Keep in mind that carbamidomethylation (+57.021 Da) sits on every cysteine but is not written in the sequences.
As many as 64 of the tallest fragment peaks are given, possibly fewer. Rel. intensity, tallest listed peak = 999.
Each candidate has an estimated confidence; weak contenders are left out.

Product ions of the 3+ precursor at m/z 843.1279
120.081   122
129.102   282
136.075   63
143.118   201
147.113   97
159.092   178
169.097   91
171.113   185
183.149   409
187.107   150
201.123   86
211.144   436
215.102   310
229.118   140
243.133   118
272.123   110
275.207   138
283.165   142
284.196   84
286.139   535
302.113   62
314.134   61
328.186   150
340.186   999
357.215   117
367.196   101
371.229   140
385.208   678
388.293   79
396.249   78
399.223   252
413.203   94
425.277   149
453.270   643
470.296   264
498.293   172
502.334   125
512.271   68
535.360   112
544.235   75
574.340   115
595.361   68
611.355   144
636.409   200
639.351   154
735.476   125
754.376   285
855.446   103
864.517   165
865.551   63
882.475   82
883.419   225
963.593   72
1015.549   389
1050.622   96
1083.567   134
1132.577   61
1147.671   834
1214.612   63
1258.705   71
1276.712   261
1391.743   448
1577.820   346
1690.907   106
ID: VDLGIPLELWDEPSVEVTFLKK [0.99]
Precursor mass error: -0.1 ppm | Intensity explained: 82% | Cleavages seen: 18 of 21 | Protein match: Protein canopy homolog 4 (Cnpy4, Q8BQ47) | Location: 139-160 | Neutral mass: 2526.362 Da | Residues the ladder does not order: V1-D2, P6-E8
Ion assignments: imm F at 120.08; y_1-H2O at 129.10; y_1 at 147.11; imm W at 159.09; int IP-CO at 183.15; a_2 at 187.11; int VT at 201.12; int IP at 211.14; b_2 at 215.10; int DL at 229.12; int LE at 243.13; y_2 at 275.21; int LGI at 284.20; int DLG at 286.14; int WD at 302.11; int EPS at 314.13; b_3 at 328.19; int PLE at 340.19; a_4 at 357.22; b_4-H2O at 367.20; b_4 at 385.21; y_3 at 388.29; int DLGI at 399.22; int EPSV at 413.20; int IPLE at 453.27; a_5 at 470.30; b_5 at 498.29; int PSVEV at 512.27; y_4 at 535.36; y_10++ at 574.34; y_5 at 636.41; int PLELW at 639.35; y_6 at 735.48; int PLELWD at 754.38; y_7 at 864.52; y_8 at 963.59; y_17++ at 1015.55; y_9 at 1050.62; y_10 at 1147.67; y_11-H2O at 1258.71; y_11 at 1276.71; y_12 at 1391.74; y_13 at 1577.82; y_14 at 1690.91
Probable second peptide in the scan: GIAAVKEDAVEMLASYGLAYSLMK [z=3] - b_2 at 171.11; y_8 at 882.48; b_11 at 1083.57; y_10 at 1132.58; b_12 at 1214.61

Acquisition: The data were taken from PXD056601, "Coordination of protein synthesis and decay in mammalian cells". Sample organism: Mus musculus. The protease used was trypsin. The fragmentation method was HCD, and the measurements were made on Orbitrap Exploris 480.